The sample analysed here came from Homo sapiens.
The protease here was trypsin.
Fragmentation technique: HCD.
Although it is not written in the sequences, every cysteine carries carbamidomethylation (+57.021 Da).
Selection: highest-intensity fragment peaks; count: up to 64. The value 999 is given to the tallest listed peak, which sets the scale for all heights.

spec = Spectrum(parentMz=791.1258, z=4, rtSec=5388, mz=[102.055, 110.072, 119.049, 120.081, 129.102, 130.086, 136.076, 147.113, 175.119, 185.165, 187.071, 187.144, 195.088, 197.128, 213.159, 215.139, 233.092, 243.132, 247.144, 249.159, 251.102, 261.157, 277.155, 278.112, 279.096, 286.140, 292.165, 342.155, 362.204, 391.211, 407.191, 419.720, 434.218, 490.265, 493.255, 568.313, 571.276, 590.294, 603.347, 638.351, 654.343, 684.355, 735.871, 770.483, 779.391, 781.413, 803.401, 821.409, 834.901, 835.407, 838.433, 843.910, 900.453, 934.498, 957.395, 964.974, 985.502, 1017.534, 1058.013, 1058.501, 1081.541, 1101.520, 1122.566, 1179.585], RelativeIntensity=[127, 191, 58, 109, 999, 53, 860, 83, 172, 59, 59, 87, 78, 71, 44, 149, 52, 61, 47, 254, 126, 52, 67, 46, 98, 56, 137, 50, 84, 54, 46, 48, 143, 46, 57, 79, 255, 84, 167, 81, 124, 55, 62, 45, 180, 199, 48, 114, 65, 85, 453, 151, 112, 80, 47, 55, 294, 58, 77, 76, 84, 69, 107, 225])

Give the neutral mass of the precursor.
3160.474 Da, calculated as (m/z − 1.00728) × 4.

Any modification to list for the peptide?
No.

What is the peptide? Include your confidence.
- LYKYDYNSGEELESYKGHFGPIHCVR [0.99]

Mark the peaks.
imm E at 102.055, imm H at 110.072, imm F at 120.081, imm Y at 136.076, y1 at 175.119, internal-GE at 187.071, internal-GH at 195.088, internal-EL-CO at 215.139, internal-SY-H2O at 233.092, internal-EL at 243.132, a2 at 249.159, internal-SY at 251.102, b2 at 277.155, internal-YN at 278.112, internal-YD at 279.096, y4++ at 286.140, internal-YK at 292.165, internal-GHF at 342.155, y6++ at 391.211, internal-KYD at 407.191, y7++ at 419.720, y3 at 434.218, y8++ at 493.255, b4 at 568.313, y4 at 571.276, y10++ at 590.294, y11++ at 654.343, y5 at 684.355, y12++ at 735.871, y13++ at 779.391, y6 at 781.413, y7-NH3 at 821.409, y14-H2O++ at 834.901, y14-H2O++ 13C at 835.407, y7 at 838.433, y14++ at 843.910, y15++ at 900.453, y16++ at 964.974, y8 at 985.502, y18++ at 1058.013, y19++ at 1101.520, y9 at 1122.566, y10 at 1179.585

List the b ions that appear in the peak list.
b2 and b4.

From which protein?
Serine-threonine kinase receptor-associated protein (STRAP, Q9Y3F4), residues 247 to 272.